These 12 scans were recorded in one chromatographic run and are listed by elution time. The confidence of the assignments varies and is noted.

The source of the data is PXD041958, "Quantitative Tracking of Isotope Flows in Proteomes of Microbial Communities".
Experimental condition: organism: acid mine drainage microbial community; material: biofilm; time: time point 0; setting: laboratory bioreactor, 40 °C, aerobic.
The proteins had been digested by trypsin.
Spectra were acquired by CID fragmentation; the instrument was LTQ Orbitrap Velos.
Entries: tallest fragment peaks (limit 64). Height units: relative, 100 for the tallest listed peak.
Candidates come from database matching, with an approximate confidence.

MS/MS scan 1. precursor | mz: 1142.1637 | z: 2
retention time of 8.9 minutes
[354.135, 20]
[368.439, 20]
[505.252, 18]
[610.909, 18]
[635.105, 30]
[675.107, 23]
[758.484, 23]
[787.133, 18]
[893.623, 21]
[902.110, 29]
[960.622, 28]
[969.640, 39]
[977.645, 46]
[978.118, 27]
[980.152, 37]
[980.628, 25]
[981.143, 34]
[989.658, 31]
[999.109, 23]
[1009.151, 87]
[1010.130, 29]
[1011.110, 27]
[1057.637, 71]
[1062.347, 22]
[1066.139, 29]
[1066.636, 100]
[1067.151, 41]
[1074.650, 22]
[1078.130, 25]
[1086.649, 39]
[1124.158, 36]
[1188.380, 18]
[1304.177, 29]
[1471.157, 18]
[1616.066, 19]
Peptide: not identified

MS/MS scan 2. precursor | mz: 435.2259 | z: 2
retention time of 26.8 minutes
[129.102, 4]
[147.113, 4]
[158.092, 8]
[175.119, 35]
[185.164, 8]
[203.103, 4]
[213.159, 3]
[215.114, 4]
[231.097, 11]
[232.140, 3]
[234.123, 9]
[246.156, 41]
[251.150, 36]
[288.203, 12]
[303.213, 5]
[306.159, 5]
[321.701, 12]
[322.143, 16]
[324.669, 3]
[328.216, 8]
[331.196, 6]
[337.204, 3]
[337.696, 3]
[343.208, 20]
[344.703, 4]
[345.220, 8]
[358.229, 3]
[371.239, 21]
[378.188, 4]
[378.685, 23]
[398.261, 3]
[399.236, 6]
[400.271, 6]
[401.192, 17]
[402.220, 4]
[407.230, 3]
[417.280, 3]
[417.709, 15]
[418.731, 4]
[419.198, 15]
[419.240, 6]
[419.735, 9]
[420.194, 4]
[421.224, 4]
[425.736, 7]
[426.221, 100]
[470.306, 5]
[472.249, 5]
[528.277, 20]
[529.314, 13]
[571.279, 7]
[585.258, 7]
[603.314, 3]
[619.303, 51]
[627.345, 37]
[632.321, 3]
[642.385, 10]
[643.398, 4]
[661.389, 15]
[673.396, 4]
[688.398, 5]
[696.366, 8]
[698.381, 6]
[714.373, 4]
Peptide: IHSDIER [very weak, 25%]
Explained peaks: 158.092 [y1-NH3]; 175.119 [y1]; 251.150 [b2]; 378.685 [y6++]; 399.236 [y3-H2O]; 426.221 [precursor-H2O++]; 619.303 [y5]

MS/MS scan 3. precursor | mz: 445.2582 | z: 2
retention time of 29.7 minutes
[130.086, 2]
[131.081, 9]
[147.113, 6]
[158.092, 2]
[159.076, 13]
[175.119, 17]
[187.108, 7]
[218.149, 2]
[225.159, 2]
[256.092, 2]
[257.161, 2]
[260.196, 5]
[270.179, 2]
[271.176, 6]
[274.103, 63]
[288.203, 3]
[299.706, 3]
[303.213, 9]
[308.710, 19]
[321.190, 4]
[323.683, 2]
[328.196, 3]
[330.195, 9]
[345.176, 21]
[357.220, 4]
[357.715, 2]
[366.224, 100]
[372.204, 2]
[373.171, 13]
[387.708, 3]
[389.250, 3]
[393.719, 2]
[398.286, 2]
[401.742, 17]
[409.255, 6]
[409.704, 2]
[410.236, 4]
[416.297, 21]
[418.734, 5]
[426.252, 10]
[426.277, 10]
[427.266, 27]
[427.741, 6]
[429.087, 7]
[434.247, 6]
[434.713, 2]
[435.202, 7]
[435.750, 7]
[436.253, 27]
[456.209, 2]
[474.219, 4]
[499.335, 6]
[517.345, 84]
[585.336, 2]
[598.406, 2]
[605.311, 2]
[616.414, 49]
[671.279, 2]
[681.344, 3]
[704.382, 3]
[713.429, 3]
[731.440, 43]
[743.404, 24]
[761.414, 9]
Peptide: SADSLLRK [moderate, 80%]
Explained peaks: 130.086 [y1-NH3]; 131.081 [a2]; 147.113 [y1]; 159.076 [b2]; 256.092 [b3-H2O]; 274.103 [b3]; 299.706 [y5-H2O++]; 303.213 [y2]; 308.710 [y5++]; 357.220 [y6-H2O++]; 357.715 [y6-NH3++]; 366.224 [y6++]; 372.204 [b7++]; 398.286 [y3-H2O]; 401.742 [y7++]; 416.297 [y3]; 436.253 [precursor-H2O++]; 456.209 [b5-H2O]; 474.219 [b5]; 598.406 [y5-H2O]; 616.414 [y5]; 713.429 [y6-H2O]; 731.440 [y6]; 743.404 [b7]

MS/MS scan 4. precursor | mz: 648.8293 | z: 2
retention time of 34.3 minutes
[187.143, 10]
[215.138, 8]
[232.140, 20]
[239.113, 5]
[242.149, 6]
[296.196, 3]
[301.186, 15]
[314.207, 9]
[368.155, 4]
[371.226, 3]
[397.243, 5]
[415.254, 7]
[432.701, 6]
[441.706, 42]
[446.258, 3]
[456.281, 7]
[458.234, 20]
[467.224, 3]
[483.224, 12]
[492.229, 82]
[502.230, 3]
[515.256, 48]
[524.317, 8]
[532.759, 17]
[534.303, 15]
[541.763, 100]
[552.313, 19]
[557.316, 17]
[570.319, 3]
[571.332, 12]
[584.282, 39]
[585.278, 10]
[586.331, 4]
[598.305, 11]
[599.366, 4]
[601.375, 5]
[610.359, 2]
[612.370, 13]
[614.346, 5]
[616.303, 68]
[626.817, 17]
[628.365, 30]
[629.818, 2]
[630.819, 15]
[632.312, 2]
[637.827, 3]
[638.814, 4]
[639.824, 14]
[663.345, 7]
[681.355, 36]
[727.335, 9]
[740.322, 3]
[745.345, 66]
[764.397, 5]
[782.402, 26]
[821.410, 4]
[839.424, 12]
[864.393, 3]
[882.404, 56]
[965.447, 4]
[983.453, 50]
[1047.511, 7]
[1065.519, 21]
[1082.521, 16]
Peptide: unassigned

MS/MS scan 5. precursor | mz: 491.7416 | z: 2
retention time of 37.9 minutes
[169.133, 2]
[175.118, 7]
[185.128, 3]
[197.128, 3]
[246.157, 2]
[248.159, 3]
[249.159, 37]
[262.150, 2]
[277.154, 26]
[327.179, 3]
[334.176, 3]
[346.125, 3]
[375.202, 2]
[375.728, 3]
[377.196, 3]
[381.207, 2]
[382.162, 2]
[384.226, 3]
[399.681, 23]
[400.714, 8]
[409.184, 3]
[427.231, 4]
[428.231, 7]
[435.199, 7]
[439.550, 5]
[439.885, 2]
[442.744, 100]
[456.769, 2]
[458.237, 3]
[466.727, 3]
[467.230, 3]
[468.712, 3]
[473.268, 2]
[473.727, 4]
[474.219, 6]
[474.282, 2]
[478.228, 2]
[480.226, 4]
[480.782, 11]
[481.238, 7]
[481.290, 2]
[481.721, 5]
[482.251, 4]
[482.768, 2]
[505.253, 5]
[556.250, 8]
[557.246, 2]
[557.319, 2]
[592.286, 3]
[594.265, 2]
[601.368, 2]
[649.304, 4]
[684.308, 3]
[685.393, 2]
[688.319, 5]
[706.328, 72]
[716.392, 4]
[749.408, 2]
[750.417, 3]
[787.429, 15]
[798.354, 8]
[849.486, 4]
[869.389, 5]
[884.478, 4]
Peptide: IYGGSGAMAR [very strong, 98%]
Explained peaks: 175.118 [y1]; 246.157 [y2]; 249.159 [a2]; 277.154 [b2]; 334.176 [b3]; 377.196 [y3]; 435.199 [y9++]; 478.228 [b5]; 505.253 [y5]; 592.286 [y6]; 649.304 [y7]; 688.319 [y8-H2O]; 706.328 [y8]; 869.389 [y9]

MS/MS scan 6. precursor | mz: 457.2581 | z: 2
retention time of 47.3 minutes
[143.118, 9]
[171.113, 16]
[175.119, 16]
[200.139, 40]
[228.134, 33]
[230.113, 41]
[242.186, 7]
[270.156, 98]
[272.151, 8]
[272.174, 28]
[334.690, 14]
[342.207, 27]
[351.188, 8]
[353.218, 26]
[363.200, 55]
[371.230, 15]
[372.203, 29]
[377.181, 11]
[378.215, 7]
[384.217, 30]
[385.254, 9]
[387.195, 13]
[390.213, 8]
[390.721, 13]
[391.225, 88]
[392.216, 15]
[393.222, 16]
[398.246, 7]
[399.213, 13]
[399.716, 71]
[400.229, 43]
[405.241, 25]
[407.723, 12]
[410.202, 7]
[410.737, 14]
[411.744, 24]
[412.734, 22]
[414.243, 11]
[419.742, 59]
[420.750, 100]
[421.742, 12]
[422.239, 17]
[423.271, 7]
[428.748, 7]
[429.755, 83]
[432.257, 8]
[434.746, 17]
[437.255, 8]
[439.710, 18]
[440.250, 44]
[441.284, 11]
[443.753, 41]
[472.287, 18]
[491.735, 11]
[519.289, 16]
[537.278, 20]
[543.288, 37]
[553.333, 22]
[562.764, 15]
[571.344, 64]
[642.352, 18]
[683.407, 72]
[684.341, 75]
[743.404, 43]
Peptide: not identified

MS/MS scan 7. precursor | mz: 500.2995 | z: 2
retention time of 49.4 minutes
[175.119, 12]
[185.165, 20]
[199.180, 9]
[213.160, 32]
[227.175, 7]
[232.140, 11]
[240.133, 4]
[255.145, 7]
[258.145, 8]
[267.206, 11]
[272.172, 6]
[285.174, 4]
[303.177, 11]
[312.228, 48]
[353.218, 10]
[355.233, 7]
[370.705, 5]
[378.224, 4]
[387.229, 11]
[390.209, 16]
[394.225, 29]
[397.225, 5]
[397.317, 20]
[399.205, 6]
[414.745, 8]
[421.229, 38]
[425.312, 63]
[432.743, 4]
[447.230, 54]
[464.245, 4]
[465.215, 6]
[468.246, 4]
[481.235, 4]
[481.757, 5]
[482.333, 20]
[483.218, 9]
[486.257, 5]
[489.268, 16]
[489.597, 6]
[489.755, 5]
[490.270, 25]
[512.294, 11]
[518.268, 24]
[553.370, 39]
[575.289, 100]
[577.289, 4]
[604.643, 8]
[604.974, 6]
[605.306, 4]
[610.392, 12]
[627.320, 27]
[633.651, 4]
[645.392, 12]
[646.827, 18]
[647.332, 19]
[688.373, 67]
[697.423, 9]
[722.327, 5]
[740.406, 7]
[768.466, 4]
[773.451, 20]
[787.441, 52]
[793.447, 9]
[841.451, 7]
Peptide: no peptide assigned

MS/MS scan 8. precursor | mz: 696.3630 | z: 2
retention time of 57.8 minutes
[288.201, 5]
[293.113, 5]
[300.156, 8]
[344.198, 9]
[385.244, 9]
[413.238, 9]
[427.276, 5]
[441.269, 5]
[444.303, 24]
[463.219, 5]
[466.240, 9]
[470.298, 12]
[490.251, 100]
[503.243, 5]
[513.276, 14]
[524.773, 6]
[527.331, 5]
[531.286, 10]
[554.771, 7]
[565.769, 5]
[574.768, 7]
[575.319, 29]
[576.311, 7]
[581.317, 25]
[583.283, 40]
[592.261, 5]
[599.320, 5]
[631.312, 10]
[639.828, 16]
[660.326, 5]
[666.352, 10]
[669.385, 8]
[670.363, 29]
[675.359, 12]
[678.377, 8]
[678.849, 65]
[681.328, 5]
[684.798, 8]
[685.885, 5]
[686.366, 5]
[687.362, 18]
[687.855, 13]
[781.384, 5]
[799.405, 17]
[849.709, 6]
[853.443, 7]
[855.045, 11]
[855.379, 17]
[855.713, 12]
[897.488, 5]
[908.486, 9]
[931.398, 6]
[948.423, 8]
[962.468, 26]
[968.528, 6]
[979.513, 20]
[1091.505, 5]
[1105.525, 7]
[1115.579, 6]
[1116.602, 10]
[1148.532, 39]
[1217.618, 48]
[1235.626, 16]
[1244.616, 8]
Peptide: LLGEYENELRR [very strong, 98%]
Explained peaks: 293.113 [int(EY)]; 300.156 [int(LGE)]; 344.198 [y5++]; 385.244 [a4]; 413.238 [b4]; 427.276 [y3-NH3]; 444.303 [y3]; 463.219 [int(LGEY)]; 490.251 [y7++]; 513.276 [int(NELR)]; 554.771 [y8++]; 574.768 [y9-NH3++]; 576.311 [b5]; 583.283 [y9++]; 631.312 [y10-NH3++]; 639.828 [y10++]; 669.385 [y5-H2O]; 670.363 [y5-NH3]; 687.362 [precursor-H2O++]; 687.855 [precursor-NH3++]; 799.405 [y6-NH3]; 931.398 [b8-NH3]; 948.423 [b8]; 962.468 [y7-NH3]; 1091.505 [y8-NH3]; 1148.532 [y9-NH3]; 1217.618 [b10]

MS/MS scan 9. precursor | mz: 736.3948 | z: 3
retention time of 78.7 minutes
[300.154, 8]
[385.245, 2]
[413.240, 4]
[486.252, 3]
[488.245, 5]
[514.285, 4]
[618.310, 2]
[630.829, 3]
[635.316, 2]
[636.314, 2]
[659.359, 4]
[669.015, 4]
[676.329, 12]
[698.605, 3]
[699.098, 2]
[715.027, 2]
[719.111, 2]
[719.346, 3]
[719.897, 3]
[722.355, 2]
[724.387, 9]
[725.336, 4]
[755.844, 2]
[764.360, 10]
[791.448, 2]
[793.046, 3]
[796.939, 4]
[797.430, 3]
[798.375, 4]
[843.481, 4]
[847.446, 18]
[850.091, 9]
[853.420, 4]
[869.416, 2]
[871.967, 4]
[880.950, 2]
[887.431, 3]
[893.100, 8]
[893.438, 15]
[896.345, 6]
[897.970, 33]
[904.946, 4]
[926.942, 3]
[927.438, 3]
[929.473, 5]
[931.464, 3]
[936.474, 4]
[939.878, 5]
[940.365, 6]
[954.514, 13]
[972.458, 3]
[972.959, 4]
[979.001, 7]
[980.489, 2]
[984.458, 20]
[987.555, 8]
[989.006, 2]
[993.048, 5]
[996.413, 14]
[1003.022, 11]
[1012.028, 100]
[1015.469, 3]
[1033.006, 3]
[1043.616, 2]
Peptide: AIDLTTNEILWGSQYQVKK [strong, 85%]
Explained peaks: 300.154 [b3]; 385.245 [a4]; 413.240 [b4]; 514.285 [b5]; 847.446 [y14++]; 897.970 [y15++]; 954.514 [y16++]; 1003.022 [y17-H2O++]; 1012.028 [y17++]

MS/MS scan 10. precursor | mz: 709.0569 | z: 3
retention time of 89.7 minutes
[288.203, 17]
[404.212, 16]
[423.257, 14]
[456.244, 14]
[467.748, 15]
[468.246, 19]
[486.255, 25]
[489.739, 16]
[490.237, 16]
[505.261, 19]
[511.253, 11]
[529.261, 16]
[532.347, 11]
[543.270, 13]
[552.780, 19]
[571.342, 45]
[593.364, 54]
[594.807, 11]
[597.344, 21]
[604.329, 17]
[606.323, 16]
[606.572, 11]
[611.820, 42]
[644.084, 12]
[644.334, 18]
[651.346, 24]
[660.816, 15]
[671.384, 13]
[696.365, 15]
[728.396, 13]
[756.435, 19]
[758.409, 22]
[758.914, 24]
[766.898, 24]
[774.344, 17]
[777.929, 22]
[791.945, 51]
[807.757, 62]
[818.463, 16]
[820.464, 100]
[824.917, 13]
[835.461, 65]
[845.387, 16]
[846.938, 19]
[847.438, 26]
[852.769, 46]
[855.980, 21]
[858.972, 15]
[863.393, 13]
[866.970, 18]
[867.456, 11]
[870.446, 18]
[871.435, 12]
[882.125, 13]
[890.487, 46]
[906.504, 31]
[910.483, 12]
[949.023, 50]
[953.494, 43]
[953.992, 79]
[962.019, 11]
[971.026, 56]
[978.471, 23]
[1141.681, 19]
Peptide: IAETAGAVAVMALEKVPADIR [strong, 90%]
Explained peaks: 288.203 [y2]; 468.246 [b5-H2O]; 486.255 [b5]; 543.270 [b6]; 671.384 [y12++]; 728.396 [b15++]; 756.435 [y14++]; 777.929 [b16++]; 791.945 [y15++]; 820.464 [y16++]; 855.980 [y17++]; 906.504 [y18++]; 962.019 [y19-H2O++]; 971.026 [y19++]

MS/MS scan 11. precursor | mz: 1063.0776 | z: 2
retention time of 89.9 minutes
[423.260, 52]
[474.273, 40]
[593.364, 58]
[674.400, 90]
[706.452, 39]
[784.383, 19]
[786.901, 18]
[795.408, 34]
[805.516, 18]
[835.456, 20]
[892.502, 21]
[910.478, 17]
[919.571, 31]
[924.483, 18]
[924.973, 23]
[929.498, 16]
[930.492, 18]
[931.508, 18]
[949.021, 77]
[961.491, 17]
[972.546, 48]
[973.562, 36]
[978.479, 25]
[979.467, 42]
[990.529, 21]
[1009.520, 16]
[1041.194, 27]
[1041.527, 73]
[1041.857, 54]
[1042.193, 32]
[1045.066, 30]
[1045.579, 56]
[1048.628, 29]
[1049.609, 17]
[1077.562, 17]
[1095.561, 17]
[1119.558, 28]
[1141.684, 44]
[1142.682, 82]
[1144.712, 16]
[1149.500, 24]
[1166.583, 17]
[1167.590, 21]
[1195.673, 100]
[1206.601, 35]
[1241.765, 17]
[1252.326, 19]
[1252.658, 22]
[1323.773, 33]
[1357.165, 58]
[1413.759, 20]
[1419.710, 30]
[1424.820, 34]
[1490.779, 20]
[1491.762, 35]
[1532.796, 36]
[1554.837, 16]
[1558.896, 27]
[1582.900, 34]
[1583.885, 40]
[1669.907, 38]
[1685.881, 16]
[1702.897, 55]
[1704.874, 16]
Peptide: unidentified

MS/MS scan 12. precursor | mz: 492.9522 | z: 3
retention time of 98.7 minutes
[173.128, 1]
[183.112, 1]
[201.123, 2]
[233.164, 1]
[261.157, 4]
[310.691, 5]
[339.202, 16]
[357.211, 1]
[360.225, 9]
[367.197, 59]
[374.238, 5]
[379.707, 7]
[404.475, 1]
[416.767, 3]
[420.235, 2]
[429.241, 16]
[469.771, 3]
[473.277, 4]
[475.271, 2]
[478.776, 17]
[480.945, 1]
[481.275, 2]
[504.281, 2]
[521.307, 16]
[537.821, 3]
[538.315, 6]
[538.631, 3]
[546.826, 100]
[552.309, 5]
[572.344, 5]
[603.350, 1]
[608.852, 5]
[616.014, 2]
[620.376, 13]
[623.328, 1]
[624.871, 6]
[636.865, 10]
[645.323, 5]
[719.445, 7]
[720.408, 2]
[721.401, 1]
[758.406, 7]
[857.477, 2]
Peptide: LKSGKEVDFIVGGK [very weak, 15%]; IKSGKEVDFIVGGK [very weak, 15%]; LKSGKEDVFIVGGK [very weak, 15%]
Explained peaks under the best match: 261.157 [y3]; 310.691 [y6++]; 360.225 [y4]; 420.235 [b8-H2O++]; 429.241 [b8++]; 603.350 [y6-NH3]; 608.852 [b11++]; 620.376 [y6]; 857.477 [b8]